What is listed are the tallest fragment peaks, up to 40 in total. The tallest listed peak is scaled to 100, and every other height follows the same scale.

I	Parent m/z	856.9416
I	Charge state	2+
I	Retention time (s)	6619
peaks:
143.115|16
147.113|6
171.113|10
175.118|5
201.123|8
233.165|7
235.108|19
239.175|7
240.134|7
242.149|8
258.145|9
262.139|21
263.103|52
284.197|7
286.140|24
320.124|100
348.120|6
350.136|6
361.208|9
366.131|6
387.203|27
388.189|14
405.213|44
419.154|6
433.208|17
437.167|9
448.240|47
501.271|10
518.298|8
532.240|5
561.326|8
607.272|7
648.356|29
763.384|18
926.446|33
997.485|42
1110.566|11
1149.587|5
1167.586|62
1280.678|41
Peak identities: 147.113 -> y1, 262.139 -> y2, 361.208 -> y3, 448.240 -> y4, 561.326 -> y5, 648.356 -> y6, 763.384 -> y7, 926.446 -> y8, 997.485 -> y9, 1110.566 -> y10, 1167.586 -> y11, 1280.678 -> y12, 263.103 -> b2, 320.124 -> b3, 433.208 -> b4, 1149.587 -> y11-H2O, 235.108 -> a2, 405.213 -> a4, 171.113 -> int(GI), 201.123 -> int(SI), 242.149 -> int(GLA), 284.197 -> int(GIL), 286.140 -> int(DGI), 348.120 -> int(YDS-H2O), 350.136 -> int(AYD), 366.131 -> int(YDS), 437.167 -> int(AYDS)
Proposed peptide: FDGILGLAYDSISVDK [secure]
Modifications: none | Monoisotopic mass: 1711.8669 Da | Error: +1.0 ppm | Observed mass: 1711.869 Da | Order not shown by the fragments: F1-D2

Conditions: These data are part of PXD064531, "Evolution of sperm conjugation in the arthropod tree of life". Sample conditions: organism: Cuerna striata; material: spermatostyles (pooled from several males); extract: SDS-PAGE gel slice, in-gel tryptic digest; fraction: gel slice 3. The proteins were cleaved with trypsin. Spectra were acquired on Orbitrap Fusion Lumos.